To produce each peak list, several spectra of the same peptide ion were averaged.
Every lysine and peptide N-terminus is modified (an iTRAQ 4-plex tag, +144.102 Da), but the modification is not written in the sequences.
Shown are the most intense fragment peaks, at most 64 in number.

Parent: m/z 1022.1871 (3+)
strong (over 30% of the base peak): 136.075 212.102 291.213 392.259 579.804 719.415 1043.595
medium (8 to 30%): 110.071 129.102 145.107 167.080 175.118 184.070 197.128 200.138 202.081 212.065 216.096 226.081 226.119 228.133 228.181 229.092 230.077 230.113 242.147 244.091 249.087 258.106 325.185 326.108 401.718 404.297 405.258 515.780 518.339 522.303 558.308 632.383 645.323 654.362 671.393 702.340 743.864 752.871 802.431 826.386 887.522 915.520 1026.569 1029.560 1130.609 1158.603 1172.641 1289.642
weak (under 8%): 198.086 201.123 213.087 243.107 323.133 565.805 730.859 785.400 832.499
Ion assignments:
| m/z | ion |
|---|---|
| 291.213 | y1 |
| 404.297 | y2 |
| 518.339 | y3 |
| 632.383 | y4 |
| 719.415 | y5 |
| 832.499 | y6 |
| 1043.595 | y8 |
| 522.303 | y8++ |
| 1172.641 | y9 |
| 558.308 | b3 |
| 671.393 | b4 |
| 802.431 | b5 |
| 401.718 | b5++ |
| 915.520 | b6 |
| 1029.560 | b7 |
| 1158.603 | b8 |
| 579.804 | b8++ |
| 1289.642 | b9 |
| 645.323 | b9++ |
| 702.340 | b10++ |
| 752.871 | b11++ |
| 826.386 | b12++ |
| 1026.569 | y8-NH3 |
| 654.362 | b4-NH3 |
| 785.400 | b5-NH3 |
| 743.864 | b11-H2O++ |
| 887.522 | a6 |
| 1130.609 | a8 |
| 184.070 | internal-SN-H2O |
| 198.086 | internal-NT-H2O |
| 200.138 | internal-LN-CO |
| 201.123 | internal-IS |
| 202.081 | internal-SN |
| 212.102 | internal-PN |
| 216.096 | internal-NT |
| 226.081 | internal-NE-H2O |
| 228.133 | internal-LN |
| 229.092 | internal-NN |
| 230.113 | internal-QE-CO |
| 242.147 | internal-LQ |
| 244.091 | internal-NE |
| 249.087 | internal-TM[Oxidation] |
| 258.106 | internal-QE |
| 325.185 | internal-PNI |
| 145.107 | whole tag |
Candidate: RQELMLNEMNTM[Oxidation]LQEPNISNNLK
Reliability: near certain, 99%
Mods: oxidation on M12
Elemental formula: C122[13C]6H218N36[15N]2O42S3
Matched intensity: 74%

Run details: The material is from Plasmodium falciparum. Fragmented by HCD.